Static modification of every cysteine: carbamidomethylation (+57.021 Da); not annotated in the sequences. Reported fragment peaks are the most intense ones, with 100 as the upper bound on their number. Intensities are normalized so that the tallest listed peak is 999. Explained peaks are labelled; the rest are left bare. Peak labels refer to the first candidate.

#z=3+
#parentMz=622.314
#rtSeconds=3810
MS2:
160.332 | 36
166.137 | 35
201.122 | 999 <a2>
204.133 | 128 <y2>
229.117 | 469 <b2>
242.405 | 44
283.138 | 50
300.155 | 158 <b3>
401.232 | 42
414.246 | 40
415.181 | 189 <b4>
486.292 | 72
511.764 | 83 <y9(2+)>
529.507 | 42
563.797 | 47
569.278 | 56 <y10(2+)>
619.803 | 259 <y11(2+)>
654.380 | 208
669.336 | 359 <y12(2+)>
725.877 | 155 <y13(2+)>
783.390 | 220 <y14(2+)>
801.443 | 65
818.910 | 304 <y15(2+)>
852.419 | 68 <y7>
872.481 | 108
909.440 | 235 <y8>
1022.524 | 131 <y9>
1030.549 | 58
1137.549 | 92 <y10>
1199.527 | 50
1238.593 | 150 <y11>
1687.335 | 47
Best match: DLADIVTDLGYVRDDGK
How sure: confident
Mods: none
Formula: C80H129N21O30
Calculated mass: 1863.9214 Da
Source protein: Propane 2-monooxygenase, hydroxylase component large subunit (mimA, A0QTU8)
Protein positions: 471-487
Protein's organism: Mycolicibacterium smegmatis
Measured neutral mass: 1863.920 Da

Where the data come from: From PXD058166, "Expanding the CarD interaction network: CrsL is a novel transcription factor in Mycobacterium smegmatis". Sample organism: Mycolicibacterium smegmatis. Recorded for this sample: material: cells; genotype: ApeB-FLAG; treatment: anhydrotetracycline induction; dose: 10 ng/mL anhydrotetracycline; time: stationary phase (24 h); medium: Middlebrook 7H9 with 0.2% glycerol and 0.05% Tween 80; extract: anti-FLAG immunoprecipitation eluate. Enzymatic digestion was performed using trypsin. Acquisition details: instrument Orbitrap Fusion Lumos, fragmentation HCD.